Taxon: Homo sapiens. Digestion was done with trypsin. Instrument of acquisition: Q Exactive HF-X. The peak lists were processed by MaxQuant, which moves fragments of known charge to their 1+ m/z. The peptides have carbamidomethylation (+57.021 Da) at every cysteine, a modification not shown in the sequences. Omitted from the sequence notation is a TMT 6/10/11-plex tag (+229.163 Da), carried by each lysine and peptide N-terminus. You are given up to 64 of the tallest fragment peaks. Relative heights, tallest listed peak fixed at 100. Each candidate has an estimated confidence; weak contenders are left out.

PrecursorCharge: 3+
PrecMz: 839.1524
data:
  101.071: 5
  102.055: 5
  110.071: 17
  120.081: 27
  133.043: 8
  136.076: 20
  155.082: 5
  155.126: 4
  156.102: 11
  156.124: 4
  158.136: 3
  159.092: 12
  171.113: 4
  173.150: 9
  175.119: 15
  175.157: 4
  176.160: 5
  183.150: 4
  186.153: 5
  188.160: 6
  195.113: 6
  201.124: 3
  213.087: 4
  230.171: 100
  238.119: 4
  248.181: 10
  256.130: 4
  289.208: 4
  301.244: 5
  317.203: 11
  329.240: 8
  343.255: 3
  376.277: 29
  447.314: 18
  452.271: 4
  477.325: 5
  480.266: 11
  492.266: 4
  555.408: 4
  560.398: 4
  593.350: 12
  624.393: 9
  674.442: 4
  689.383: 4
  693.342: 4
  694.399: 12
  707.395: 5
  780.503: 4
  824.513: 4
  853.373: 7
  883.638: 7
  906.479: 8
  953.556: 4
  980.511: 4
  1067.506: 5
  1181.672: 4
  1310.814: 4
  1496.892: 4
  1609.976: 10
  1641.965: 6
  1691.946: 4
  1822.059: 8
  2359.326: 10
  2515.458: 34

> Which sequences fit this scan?
SYLTPDLWKETVFTK (0.99)

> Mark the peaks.
ion	m/z
imm. E	102.055
imm. F	120.081
imm. Y	136.076
imm. W	159.092
intact tag	230.171
a1	289.208
b1	317.203
y1	376.277
a2	452.271
y2	477.325
b2	480.266
b3	593.350
y3	624.393
b4	694.399
y5	824.513
b6	906.479
y6	953.556
y7	1310.814
y8	1496.892
y9	1609.976
b10	1691.946
y11	1822.059
precursor	2515.458

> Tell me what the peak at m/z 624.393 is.
For m/z 624.393, the assignment is y3: the last 3 residues (FTK), charge 1+.

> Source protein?
Small ribosomal subunit protein uS5 (RPS2, P15880), residues 249 to 263.

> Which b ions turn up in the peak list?
b1, b2, b3, b4, b6 and b10.

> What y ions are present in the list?
y1, y2, y3, y5, y6, y7, y8, y9 and y11.